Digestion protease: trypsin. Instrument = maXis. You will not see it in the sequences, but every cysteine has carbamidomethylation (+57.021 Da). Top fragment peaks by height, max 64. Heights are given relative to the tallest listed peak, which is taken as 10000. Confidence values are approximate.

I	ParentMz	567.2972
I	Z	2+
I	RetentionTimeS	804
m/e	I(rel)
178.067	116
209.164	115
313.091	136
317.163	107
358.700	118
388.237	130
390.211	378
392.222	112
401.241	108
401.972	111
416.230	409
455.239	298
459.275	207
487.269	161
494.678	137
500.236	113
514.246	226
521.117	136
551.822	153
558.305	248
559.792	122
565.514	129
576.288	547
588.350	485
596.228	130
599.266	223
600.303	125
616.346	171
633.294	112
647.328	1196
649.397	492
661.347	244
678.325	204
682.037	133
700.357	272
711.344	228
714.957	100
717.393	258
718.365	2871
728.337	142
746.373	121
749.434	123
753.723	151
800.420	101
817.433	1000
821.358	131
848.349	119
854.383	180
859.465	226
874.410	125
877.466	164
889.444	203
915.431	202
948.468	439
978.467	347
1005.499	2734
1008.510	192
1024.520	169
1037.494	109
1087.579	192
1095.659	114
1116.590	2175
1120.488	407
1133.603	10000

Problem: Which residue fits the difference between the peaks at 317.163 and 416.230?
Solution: Observed difference: 99.067. Matching residue: valine (V). Residue mass: 99.068.

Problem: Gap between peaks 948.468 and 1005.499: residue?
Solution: The gap comes to 57.031. The residue that fits is glycine (G), residue mass 57.021.

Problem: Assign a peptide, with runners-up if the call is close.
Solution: KGMVAAWSQR (prob. 99%)

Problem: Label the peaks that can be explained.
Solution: b(3) at 317.163, a(4) at 388.237, y(3) at 390.211, b(4) at 416.230, a(5) at 459.275, b(5) at 487.269, b(6) at 558.305, y(4) at 576.288, y(5) at 647.328, y(6)-18 at 700.357, y(6) at 718.365, y(7)-17 at 800.420, y(7) at 817.433, y(8) at 948.468, y(9) at 1005.499

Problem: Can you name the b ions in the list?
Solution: b3, b4, b5 and b6.